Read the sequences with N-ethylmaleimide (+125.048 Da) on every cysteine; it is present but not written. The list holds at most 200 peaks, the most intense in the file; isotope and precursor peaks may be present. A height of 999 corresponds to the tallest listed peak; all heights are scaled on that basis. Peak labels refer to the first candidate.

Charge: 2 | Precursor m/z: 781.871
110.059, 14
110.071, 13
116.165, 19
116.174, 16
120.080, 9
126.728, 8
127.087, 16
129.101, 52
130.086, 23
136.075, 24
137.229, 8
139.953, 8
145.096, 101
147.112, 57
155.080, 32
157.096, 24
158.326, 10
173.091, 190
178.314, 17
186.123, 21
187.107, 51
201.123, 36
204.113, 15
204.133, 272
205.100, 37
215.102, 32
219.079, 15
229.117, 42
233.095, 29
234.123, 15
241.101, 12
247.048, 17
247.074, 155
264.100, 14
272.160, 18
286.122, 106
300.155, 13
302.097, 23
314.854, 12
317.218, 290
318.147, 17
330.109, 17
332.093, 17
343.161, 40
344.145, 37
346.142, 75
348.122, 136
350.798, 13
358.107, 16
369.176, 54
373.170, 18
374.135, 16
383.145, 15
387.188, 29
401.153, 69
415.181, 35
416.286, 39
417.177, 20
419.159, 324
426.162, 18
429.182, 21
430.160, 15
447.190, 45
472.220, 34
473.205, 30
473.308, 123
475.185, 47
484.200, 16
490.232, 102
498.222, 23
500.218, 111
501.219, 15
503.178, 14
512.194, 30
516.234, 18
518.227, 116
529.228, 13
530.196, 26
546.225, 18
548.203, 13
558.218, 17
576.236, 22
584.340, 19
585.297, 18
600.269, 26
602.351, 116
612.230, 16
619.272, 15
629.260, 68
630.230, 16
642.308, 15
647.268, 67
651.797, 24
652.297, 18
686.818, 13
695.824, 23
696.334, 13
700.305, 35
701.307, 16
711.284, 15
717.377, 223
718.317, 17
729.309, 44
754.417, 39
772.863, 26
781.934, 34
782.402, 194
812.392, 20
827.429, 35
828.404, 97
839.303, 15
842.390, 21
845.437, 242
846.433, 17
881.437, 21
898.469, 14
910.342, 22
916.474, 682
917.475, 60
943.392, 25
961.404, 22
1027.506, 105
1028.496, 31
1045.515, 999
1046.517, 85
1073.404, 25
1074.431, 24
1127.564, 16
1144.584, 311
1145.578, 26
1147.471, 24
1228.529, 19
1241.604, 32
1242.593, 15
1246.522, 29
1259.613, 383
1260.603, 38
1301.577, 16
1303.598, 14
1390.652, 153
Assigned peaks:
- y(1), 147.11
- y(2), 204.13
- y(3), 317.22
- y(4), 416.29
- y(5), 473.31
- y(6), 602.35
- y(7), 717.38
- y(8), 845.44
- y(9), 916.47
- y(10), 1045.52
- y(11), 1144.58
- y(12), 1259.61
- y(13), 1390.65
- y(13)(2+), 695.82
- b(2), 173.09
- b(4), 419.16
- b(5), 518.23
- b(6), 647.27
- b(12), 1246.52
- y(1)-18, 129.10
- y(1)-17, 130.09
- y(2)-18, 186.12
- y(2)-17, 187.11
- y(6)-18, 584.34
- y(8)-18, 827.43
- y(8)-17, 828.40
- y(9)-18, 898.47
- y(10)-18, 1027.51
- y(10)-17, 1028.50
- y(11)-17, 1127.56
- y(12)-18, 1241.60
- y(12)-17, 1242.59
- y(13)-18(2+), 686.82
- b(2)-18, 155.08
- b(3)-18, 286.12
- b(4)-18, 401.15
- b(5)-18, 500.22
- b(6)-18, 629.26
- b(10)-17, 1073.40
- a(2), 145.10
- a(5), 490.23
- a(6), 619.27
- p-18(2+), 772.86
- int(GV), 157.10
- int(VE-28), 201.12
- int(TM-28), 205.10
- int(DV), 215.10
- int(MD-28), 219.08
- int(VE), 229.12
- int(TM), 233.10
- int(MD), 247.07
- int(VEA), 300.16
- int(DEG), 302.10
- int(TMD-18), 330.11
- int(DVE), 344.15
- int(MDV), 346.14
- int(TMD), 348.12
- int(DVEA), 415.18
- int(QDEG), 430.16
- int(TMDV), 447.19
- int(MDVE), 475.19
- b(5)-18 M+1, 501.22
- y(8) M+1, 846.43
- y(9) M+1, 917.48
- y(10) M+1, 1046.52
- y(11) M+1, 1145.58
Proposed peptide: ATMDVEAQDEGVLGK
Confidence: 99%
PTMs: none
Elemental formula: C64H107N17O26S
Monoisotopic mass: 1561.7294 Da
Intensity explained: 80%
Bonds covered: 13 of 14
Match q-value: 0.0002
Measured neutral mass: 1561.727 Da
Order not fixed by the main ion series: A1-T2

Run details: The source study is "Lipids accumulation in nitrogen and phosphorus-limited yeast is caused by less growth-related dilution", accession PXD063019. Species in the dataset: Yarrowia lipolytica and Rhodotorula toruloides. Recorded for this sample: strain: IFO0880; material: cells; method: label-free data-dependent acquisition, Orbitrap Fusion Lumos. Cleaved with trypsin. Tandem mass spectra were obtained by HCD.